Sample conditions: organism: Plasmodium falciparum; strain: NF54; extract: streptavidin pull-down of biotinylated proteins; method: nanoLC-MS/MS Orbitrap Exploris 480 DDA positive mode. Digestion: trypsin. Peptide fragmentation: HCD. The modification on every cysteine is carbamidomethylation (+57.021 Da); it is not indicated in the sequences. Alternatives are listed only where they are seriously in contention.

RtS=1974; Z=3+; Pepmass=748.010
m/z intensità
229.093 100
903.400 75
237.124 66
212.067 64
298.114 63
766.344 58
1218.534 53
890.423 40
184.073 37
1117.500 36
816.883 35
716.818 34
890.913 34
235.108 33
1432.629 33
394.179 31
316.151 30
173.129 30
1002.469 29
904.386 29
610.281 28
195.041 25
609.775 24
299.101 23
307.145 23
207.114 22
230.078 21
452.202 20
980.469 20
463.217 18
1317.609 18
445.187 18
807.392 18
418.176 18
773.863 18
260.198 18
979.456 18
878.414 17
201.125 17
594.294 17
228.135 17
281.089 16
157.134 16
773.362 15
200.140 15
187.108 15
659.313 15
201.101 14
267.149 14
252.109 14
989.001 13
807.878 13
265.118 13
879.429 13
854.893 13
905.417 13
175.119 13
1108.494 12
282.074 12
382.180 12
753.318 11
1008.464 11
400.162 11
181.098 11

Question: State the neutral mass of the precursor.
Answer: Computed: 2241.008 Da. Method: (m/z − 1.00728) × 3.

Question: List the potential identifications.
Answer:
* NNSFFSIDVTDVHGDSISCK (0.99)

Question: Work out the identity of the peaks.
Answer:
173.129,int. SI-CO
201.101,a2
201.125,int. SI
207.114,int. SF-CO
212.067,b2-NH3
229.093,b2
235.108,int. SF
298.114,b3-H2O
299.101,b3-NH3
307.145,y2
316.151,int. SID
382.180,int. SFF
394.179,y3
445.187,b4-H2O
452.202,y8++
463.217,int. FSID
594.294,y5
609.775,y11++
610.281,y11++ 13C
659.313,y12++
716.818,y13++
766.344,y7
773.362,y14++
773.863,y14++ 13C
807.878,y15-H2O++
816.883,y15++
890.423,y16++
903.400,y8
1002.469,y9
1108.494,b10-NH3
1117.500,y10
1218.534,y11
1317.609,y12
1432.629,y13

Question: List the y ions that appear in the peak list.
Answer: y2, y3, y5, y7, y8, y9, y10, y11, y12, y13, y14, y15 and y16.

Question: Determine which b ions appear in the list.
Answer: b2.

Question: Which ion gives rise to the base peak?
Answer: mz=229.093; ion=b2; description=the first 2 residues (NN), charge 1+